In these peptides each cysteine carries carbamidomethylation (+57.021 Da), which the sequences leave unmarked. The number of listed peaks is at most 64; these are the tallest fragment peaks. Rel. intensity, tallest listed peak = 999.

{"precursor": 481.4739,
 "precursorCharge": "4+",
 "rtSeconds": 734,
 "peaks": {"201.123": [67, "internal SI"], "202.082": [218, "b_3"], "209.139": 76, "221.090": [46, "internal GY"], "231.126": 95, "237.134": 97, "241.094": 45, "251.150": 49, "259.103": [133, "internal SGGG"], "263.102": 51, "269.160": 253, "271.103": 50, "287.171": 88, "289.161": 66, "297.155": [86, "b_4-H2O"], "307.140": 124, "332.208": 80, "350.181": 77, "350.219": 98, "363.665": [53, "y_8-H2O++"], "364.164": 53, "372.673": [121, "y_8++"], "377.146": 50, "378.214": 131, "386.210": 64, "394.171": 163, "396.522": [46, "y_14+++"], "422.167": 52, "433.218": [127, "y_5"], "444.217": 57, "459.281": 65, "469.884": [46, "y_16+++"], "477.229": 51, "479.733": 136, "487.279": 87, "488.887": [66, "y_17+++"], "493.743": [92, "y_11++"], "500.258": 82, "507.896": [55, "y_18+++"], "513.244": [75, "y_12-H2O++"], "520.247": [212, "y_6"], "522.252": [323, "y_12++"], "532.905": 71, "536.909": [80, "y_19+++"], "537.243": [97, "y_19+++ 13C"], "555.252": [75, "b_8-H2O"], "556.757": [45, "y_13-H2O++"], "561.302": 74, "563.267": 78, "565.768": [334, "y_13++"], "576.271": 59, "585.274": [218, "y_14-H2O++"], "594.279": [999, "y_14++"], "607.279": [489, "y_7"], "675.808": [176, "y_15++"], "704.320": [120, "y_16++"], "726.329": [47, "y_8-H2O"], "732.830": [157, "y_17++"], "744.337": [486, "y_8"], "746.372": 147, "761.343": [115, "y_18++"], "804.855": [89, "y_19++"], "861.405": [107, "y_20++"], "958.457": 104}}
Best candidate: GGSISGGGYGSGGGKHSSGGGSR
ID confidence: confident
PTMs: none | Chemical formula: C75H119N29O31 | Backbone bonds with an ion: 14 of 22 | From protein: Keratin, type II cytoskeletal 2 epidermal (KRT2, P35908) | Location: 581-603

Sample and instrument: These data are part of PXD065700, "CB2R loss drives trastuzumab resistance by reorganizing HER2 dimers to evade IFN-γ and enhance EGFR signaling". Sample origin: Homo sapiens. Conditions of this sample: strain: HEK293T; material: cells; genotype: wild type. Peptides were produced with trypsin as the protease. The fragmentation method was HCD, and the measurements were made on Q Exactive.